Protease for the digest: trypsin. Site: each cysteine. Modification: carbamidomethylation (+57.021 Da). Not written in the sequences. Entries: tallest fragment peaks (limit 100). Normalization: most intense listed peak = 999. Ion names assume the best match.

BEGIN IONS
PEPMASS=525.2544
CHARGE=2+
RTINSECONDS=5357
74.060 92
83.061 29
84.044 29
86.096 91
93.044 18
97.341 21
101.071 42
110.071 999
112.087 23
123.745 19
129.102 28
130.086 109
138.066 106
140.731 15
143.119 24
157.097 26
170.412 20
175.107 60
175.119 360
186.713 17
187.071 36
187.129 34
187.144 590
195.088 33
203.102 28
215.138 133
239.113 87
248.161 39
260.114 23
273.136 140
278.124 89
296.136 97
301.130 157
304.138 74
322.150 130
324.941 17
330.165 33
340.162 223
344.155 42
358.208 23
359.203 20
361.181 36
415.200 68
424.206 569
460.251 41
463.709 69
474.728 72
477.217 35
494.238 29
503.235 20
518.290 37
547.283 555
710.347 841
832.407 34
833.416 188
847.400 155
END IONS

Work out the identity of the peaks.
110.07: H immonium
710.35: y6
424.21: y7++
547.28: y5
175.12: y1
340.16: b3
301.13: int. HY
847.40: y7
273.14: int. HY-CO
322.15: b3-H2O
74.06: a1
239.11: int. TH
474.73: y8++
415.20: y7-H2O++
175.11: a2
344.16: y3-NH3
460.25: y4
187.07: int. AD
361.18: y3
203.10: b2
112.09: R-NH3 immonium

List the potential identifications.
TTHYSVADR
Chance of being right: 99%
Not ruled out: none

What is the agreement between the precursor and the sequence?
Taking 525.2542 as the calculated m/z, the error equals +0.5 ppm.